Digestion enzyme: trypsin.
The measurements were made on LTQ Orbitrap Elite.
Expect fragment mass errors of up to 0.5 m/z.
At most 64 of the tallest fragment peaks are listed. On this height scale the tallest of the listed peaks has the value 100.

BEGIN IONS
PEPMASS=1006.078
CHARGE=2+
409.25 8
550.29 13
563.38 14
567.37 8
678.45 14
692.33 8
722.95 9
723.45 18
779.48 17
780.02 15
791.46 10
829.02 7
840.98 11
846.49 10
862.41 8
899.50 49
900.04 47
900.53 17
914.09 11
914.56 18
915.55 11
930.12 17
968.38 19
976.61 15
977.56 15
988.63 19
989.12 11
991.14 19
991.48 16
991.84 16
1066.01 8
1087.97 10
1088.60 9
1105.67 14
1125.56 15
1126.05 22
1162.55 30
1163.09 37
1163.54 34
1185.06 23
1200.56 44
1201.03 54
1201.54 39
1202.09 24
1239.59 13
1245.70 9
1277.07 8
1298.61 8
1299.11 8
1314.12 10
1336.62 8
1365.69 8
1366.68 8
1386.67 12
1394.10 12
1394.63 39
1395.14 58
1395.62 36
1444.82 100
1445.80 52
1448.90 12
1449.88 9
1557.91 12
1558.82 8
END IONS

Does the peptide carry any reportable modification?
No modification to report.

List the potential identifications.
* AIGLVLPELEGKLDGFAIR (prob. 0.99)

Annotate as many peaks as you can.
563.38 y5 | 567.37 b6 | 678.45 y6 | 722.95 y13++ | 779.48 y14++ | 791.46 y7 | 829.02 y15++ | 862.41 b17++ | 914.09 y17++ | 976.61 y9 | 1088.60 y10-NH3 | 1105.67 y10 | 1444.82 y13 | 1445.80 y13 13C | 1448.90 b14 | 1449.88 b14 13C | 1557.91 y14 | 1558.82 y14 13C

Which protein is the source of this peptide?
Type I glyceraldehyde-3-phosphate dehydrogenase (BAE27_14765, A0A1E7YJ75), residues 219 to 237 (shared; other genes: 1).

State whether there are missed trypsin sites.
Cleavage did not occur after K12; the total is 1.

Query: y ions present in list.
y5, y6, y7, y9, y10, y13, y14, y15 and y17.

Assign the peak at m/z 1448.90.
The m/z 1448.90 peak is b14, meaning the first 14 residues (AIGLVLPELEGKLD), charge 1+.